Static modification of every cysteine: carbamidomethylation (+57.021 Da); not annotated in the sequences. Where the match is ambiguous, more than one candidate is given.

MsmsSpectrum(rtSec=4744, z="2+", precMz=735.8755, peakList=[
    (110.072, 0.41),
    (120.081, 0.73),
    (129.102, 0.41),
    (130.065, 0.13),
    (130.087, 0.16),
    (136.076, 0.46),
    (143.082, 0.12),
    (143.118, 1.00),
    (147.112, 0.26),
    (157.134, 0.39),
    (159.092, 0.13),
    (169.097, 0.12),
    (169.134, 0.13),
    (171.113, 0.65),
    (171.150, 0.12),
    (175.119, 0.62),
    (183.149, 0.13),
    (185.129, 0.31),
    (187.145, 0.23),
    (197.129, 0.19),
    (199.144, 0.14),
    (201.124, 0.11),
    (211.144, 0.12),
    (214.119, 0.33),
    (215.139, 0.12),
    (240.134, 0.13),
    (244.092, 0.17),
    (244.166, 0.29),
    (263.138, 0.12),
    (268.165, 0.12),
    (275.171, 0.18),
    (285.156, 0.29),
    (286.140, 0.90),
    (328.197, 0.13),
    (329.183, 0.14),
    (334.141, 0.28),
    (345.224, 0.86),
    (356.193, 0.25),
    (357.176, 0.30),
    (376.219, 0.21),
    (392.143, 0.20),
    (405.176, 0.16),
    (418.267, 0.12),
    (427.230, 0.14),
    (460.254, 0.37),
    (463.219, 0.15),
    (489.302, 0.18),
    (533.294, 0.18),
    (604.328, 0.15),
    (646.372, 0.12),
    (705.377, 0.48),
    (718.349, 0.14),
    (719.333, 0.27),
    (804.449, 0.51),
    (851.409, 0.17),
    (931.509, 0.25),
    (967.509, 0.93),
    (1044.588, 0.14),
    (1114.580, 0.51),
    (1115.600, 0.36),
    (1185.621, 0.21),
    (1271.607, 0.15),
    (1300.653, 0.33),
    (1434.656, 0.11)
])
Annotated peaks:
  120.08 imm F
  129.10 y1-H2O
  130.09 y1-NH3
  136.08 imm Y
  143.12 a2
  147.11 y1
  171.11 b2
  187.15 int LT-CO
  197.13 int LT-H2O
  201.12 y2-NH3
  215.14 int LT
  263.14 int YV
  275.17 y3
  286.14 b3
  329.18 a4
  334.14 int DAF
  357.18 b4
  376.22 y4
  489.30 y5
  604.33 y6
  705.38 y7
  804.45 y8
  967.51 y9
  1114.58 y10
  1185.62 y11
  1300.65 y12
Candidates, best first:
- AVDAFYVTDLTGAK | 99%
Modifications: none
Elemental formula: C67H103N15O22
Monoisotopic mass: 1469.7402 Da
Error: -2.6 ppm
Intensity explained: 53%
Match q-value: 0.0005
Protein match: Bifunctional uridylyltransferase/uridylyl-removing enzyme (glnD, A0ABX6EFN8)
Protein positions: 889-902
Observed mass: 1469.736 Da

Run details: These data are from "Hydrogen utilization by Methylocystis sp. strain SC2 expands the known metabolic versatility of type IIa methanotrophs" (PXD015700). The analysed material came from Methylocystis hydrogenophila. Recorded for this sample: strain: SC2; material: cells. Protease: trypsin. The instrument was Q Exactive.